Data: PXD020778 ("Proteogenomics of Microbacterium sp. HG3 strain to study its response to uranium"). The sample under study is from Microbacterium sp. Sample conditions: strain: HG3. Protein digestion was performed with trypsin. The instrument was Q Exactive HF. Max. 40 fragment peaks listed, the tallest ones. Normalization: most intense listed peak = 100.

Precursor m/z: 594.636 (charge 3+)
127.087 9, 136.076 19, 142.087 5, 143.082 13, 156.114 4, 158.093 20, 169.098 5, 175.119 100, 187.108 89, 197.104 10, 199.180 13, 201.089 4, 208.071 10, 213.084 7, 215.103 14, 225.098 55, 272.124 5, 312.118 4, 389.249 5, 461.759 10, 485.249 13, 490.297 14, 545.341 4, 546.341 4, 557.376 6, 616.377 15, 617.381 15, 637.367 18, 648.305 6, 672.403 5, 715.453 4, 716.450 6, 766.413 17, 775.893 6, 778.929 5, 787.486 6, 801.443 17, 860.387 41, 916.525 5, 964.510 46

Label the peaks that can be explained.
* 175.119 = y1+ +R
* 389.249 = y3+ +TL
* 490.297 = y4+ +T
* 637.367 = y5+ +F
* 766.413 = y6+ +E
* 461.759 = y7++ +R
* 215.103 = b2+ +DV
* 485.249 = b4+ +NR
* 648.305 = b5+ +Y
* 860.387 = b7+ +PD
* 158.093 = y1-NH3+
* 775.893 = y12-NH3++
* 312.118 = b3-NH3+
* 187.108 = a2+
* 136.076 = immonium Y

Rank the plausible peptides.
1) DVNRYPDREFTTLR | very strong
Likely interfering peptide: SHYEDVLIGR, charge 2, m/z 594.80; its peaks: b2+ 225.098, y5+ 557.376, y6+ 672.403, y7+ 801.443, y8+ 964.510